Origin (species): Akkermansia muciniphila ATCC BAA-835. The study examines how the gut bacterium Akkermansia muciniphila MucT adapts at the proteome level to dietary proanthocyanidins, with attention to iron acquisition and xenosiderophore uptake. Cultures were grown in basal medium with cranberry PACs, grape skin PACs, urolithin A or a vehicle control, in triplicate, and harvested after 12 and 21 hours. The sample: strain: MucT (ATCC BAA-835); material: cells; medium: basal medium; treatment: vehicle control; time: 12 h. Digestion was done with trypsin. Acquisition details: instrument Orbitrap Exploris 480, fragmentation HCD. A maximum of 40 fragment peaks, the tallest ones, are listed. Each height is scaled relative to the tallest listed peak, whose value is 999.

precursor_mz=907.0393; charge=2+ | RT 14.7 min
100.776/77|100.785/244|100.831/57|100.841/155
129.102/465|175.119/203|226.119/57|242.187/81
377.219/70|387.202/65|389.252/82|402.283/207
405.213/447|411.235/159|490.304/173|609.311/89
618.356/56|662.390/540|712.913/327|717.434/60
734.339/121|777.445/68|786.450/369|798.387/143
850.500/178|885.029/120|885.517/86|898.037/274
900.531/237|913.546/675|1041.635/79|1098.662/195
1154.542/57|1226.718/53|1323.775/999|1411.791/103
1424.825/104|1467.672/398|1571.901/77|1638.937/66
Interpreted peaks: 175.119 -> y1 | 226.119 -> int PQ | 242.187 -> b2 | 377.219 -> int KFT | 389.252 -> b3 | 402.283 -> y3 | 411.235 -> int PQGK | 490.304 -> b4 | 618.356 -> y5 | 662.390 -> y12^2 | 712.913 -> y13^2 | 717.434 -> y6 | 777.445 -> y14-18^2 | 786.450 -> y14^2 | 850.500 -> y15^2 | 898.037 -> p-18^2 | 900.531 -> b8 | 913.546 -> y8 | 1041.635 -> y9 | 1098.662 -> y10 | 1226.718 -> y11 | 1323.775 -> y12 | 1411.791 -> b13 | 1424.825 -> y13 | 1571.901 -> y14 | 1638.937 -> b15
Best candidate: IKFTPQGKPVVTDVKR [very high, 99%]
Modifications: none
Chemical formula: C83H141N23O22
Monoisotopic mass: 1812.0622 Da
Error: +1.0 ppm
From protein: Small ribosomal subunit protein uS8 (rpsH, B2UQM4)
Residues: 65-80
Measured neutral mass: 1812.064 Da
Stretches of unproven order: P9-V10, T12-D13, V14-K15